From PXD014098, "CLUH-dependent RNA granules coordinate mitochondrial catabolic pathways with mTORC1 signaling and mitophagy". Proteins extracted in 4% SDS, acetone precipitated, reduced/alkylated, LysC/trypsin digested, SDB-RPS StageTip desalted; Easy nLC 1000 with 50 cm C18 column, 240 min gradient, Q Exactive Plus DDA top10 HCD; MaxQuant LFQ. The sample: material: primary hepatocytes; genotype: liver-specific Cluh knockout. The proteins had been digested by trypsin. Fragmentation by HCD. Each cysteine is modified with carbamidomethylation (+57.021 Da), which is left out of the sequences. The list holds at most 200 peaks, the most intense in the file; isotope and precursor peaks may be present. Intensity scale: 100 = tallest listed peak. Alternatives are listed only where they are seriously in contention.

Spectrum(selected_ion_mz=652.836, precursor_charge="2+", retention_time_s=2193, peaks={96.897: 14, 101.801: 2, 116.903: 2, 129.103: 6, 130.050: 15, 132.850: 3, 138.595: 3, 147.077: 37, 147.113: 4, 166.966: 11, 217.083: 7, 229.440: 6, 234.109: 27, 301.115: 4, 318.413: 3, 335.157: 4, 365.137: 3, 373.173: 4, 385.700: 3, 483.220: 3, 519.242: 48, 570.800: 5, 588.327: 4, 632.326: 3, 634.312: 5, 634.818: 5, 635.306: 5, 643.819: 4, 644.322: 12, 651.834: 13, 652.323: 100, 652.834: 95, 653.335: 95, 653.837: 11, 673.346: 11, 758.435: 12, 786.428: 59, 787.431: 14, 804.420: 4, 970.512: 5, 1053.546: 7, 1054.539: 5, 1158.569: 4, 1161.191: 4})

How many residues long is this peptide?
11 residues long.

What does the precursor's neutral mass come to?
1303.657 Da, the result of (m/z minus 1.00728) times 2.

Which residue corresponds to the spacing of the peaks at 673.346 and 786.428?
gap=113.082; residue=leucine or isoleucine (L/I); residue mass=113.084

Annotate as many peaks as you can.
147.077: y1+, 234.109: y2+, 335.157: y3+, 519.242: y5+, 632.326: y6+, 673.346: b5+, 786.428: b6+, 970.512: b8+, 130.050: y1-NH3+, 217.083: y2-NH3+, 1158.569: y10-H2O+, 1053.546: b9-H2O+, 570.800: b10-H2O++, 758.435: a6+, 644.322: prec-NH3++, 652.834: prec++, 373.173: int. PSTS, 653.335: prec++ isotope, 653.837: prec++ 2nd isotope, 787.431: b6+ isotope

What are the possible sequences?
KREQMLPSTSQ, very high, 99%

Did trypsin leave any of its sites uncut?
No cut occurred after K1 and R2, so the count is 2.

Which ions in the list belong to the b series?
b5, b6 and b8.

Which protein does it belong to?
Acylglycerol kinase, mitochondrial (Agk, Q9ESW4), residues 411 to 421.